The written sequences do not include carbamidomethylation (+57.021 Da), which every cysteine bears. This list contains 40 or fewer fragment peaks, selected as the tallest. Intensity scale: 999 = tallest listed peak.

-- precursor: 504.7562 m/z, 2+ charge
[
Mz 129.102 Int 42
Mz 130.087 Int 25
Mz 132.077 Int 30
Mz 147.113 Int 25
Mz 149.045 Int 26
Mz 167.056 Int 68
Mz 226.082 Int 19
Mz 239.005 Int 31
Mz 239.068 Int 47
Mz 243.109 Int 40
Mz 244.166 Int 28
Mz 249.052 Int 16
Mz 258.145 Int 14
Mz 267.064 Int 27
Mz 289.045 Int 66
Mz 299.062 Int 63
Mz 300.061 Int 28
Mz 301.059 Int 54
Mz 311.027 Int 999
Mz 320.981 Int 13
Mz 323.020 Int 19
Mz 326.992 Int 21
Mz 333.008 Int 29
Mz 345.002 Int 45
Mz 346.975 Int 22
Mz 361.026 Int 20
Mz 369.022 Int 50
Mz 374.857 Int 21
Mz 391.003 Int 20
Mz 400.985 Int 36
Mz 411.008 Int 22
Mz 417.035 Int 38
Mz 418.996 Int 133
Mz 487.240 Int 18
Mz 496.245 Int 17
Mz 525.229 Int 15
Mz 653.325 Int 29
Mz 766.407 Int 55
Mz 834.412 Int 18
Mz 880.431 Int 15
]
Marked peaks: {"766.407": "y6", "129.102": "y1-H2O", "243.109": "b2", "653.325": "y5", "147.113": "y1", "130.087": "y1-NH3", "226.082": "b2-NH3", "496.245": "parent-NH3++"}
Proposed sequence: NQILQNEK + a sodium ion in place of a proton (+21.982 Da) (site open) (0.40)
Neutral mass: 1007.498 Da

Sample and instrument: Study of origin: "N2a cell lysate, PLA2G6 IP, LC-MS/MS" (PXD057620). The sample under study is from Mus musculus. The study asks how the Parkinson's disease gene PLA2G6 maintains ER-mitochondria contacts. To find its binding partners, PLA2G6 was immunoprecipitated from mouse N2a neuroblastoma cell lysates, with an IgG pull-down as negative control, and the bound proteins were identified by LC-MS/MS. Conditions of this sample: strain: N2a; material: cell lysate; treatment: PLA2G6 antibody pull-down; medium: DMEM with 10% fetal bovine serum; extract: co-immunoprecipitation, in-gel trypsin digest. Cleavage enzyme: trypsin. Run on Q Exactive, fragmented with HCD.